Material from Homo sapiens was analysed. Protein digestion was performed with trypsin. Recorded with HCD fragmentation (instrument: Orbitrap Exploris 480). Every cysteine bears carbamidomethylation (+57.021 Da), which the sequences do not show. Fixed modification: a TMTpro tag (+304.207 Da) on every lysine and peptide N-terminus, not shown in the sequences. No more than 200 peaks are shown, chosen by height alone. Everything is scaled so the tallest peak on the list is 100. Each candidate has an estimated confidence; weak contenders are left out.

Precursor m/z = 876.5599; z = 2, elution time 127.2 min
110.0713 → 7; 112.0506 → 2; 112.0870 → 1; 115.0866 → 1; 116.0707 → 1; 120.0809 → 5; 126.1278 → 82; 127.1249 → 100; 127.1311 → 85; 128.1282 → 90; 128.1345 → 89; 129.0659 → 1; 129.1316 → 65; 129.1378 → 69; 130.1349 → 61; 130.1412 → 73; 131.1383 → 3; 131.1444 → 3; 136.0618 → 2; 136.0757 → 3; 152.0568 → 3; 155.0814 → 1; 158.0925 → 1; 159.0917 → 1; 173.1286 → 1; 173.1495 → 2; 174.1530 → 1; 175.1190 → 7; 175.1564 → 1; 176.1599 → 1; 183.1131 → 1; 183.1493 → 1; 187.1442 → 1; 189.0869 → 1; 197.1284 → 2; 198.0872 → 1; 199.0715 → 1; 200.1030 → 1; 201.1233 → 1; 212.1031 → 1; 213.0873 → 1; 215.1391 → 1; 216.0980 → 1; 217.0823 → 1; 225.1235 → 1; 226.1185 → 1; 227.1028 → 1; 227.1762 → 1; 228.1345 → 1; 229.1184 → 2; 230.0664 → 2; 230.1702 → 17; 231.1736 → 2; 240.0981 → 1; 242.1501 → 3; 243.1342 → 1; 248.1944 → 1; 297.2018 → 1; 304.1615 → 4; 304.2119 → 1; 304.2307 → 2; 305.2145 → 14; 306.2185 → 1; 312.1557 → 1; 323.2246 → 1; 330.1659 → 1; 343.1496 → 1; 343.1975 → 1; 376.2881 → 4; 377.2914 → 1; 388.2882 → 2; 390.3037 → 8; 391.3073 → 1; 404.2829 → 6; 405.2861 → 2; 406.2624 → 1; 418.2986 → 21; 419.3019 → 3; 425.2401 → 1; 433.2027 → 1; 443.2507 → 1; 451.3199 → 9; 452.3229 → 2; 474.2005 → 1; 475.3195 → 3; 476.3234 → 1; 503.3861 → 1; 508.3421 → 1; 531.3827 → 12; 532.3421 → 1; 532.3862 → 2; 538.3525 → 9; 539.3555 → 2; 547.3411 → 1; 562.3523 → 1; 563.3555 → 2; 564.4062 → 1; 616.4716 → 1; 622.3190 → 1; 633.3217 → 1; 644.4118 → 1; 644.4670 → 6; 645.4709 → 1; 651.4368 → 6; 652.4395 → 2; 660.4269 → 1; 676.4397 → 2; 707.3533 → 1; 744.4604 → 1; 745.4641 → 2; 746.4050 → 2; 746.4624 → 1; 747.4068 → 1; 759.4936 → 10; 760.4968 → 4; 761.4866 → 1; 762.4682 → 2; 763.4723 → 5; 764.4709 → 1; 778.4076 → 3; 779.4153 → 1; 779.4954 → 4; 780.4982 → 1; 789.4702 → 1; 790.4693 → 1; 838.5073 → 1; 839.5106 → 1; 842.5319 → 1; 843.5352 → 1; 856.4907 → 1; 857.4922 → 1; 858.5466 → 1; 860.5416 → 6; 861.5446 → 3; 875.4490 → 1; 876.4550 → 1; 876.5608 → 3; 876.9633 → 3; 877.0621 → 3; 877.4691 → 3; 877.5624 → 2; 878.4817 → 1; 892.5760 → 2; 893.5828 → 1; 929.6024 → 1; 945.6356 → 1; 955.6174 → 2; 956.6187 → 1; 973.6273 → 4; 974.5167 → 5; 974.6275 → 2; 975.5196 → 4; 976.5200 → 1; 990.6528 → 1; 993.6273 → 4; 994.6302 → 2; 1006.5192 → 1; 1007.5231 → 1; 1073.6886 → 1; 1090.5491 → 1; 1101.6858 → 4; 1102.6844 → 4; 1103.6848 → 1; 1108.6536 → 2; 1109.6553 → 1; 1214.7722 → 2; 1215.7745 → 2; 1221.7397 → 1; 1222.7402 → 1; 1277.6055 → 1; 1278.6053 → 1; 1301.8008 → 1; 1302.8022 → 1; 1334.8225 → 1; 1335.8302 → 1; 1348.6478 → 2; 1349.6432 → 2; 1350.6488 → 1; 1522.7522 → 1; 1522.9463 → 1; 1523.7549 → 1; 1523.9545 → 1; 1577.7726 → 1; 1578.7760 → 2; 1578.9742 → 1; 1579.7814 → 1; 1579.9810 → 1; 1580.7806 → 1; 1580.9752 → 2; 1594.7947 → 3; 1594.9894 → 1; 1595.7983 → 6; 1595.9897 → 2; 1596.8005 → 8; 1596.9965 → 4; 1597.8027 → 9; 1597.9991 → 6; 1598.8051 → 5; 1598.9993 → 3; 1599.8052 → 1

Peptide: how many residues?
Residue count: 10.

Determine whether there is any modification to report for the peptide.
No, none to report.

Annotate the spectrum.
127.1249	reporter ion
128.1282	reporter ion
128.1345	reporter ion
127.1311	reporter ion
126.1278	reporter ion
130.1412	reporter ion
129.1378	reporter ion
129.1316	reporter ion
130.1349	reporter ion
418.2986	b1
305.2145	intact tag
531.3827	b2
759.4936	b4
451.3199	y1
538.3525	y2
390.3037	a1
651.4368	y3
644.4670	b3
860.5416	b5
1101.6858	b7
760.4968	b4 iso1
779.4954	y4
993.6273	y6
973.6273	b6
1102.6844	b7 iso1
131.1383	reporter ion
419.3019	b1 iso1
131.1444	reporter ion
876.5608	prec^2
861.5446	b5 iso1
877.0621	prec^2 iso1
974.6275	b6 iso1
762.4682	y4-NH3
532.3862	b2 iso1
652.4395	y3 iso1
955.6174	b6-H2O
452.3229	y1 iso1
539.3555	y2 iso1
1108.6536	y7
1214.7722	b8
994.6302	y6 iso1
877.5624	prec^2 iso2
892.5760	y5
1215.7745	b8 iso1
645.4709	b3 iso1
503.3861	a2
306.2185	intact tag iso1
312.1557	int LDT-H2O
945.6356	a6
780.4982	y4 iso1
443.2507	int LLDT
1222.7402	y8 iso1
956.6187	b6-H2O iso1
842.5319	b5-H2O
1109.6553	y7 iso1
1221.7397	y8
1334.8225	y9
391.3073	a1 iso1
330.1659	int LDT
893.5828	y5 iso1
761.4866	y4-H2O
843.5352	b5-H2O iso1
1103.6848	b7 iso2
1335.8302	y9 iso1
1301.8008	b9
616.4716	a3
1073.6886	a7
343.1975	int TLQ
1302.8022	b9 iso1

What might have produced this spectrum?
* LLLDTLQLSK	99%
Likely interfering peptide: VAGMDVELTVEER, charge 2, m/z 876.46; its peaks: y1 175.1190, y2 304.1615, y3 433.2027, b2 475.3195, b3 532.3421, y5 633.3217, y6 746.4050, b5 778.4076, y7 875.4490, y8 974.5167, b7 1006.5192, y11 1277.6055, y12 1348.6478